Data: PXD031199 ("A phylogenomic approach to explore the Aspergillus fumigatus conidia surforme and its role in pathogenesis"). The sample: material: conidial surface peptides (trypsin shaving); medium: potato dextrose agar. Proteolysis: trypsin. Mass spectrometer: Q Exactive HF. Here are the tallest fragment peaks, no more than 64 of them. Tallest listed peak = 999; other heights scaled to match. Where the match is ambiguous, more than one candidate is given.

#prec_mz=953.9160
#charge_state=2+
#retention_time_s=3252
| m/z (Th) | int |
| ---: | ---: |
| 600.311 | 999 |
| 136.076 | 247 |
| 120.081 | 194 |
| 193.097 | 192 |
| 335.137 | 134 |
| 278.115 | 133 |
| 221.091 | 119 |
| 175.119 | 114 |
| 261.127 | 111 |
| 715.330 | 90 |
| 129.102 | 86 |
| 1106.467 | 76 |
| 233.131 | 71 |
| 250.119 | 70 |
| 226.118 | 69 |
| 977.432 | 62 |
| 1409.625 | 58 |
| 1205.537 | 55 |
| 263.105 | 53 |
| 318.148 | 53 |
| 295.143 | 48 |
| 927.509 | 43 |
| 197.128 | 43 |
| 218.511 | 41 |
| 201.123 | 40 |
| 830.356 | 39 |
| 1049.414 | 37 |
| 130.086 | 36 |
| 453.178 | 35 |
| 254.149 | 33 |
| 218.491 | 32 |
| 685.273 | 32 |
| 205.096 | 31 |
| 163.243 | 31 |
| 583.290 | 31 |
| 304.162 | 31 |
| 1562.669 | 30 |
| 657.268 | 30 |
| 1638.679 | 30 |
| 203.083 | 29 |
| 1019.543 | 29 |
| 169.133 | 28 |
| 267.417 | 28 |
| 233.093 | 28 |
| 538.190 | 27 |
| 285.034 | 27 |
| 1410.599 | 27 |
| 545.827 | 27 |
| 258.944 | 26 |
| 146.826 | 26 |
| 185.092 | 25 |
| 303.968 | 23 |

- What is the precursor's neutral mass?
  (m/z − 1.00728) × 2 = 1905.817 Da.

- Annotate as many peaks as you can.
  y1 +R at 175.12, y2 +E at 304.16, y6 at 600.31, y7 +D at 715.33, y8 +D at 830.36, y9 +F at 977.43, y10 +E at 1106.47, y11 +V at 1205.54, y13 +GF at 1409.63, b2 +GY at 221.09, b3 +N at 335.14, y6-NH3 at 583.29, b2-H2O at 203.08, b5-NH3 at 538.19, b6-NH3 at 685.27, a2 at 193.10, internal-GF at 205.10, internal-PGA at 226.12, internal-YN-CO at 250.12, internal-YN at 278.12, immonium F at 120.08, immonium Y at 136.08

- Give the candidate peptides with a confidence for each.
    GYNYGFVEFDDPGAAER (secure)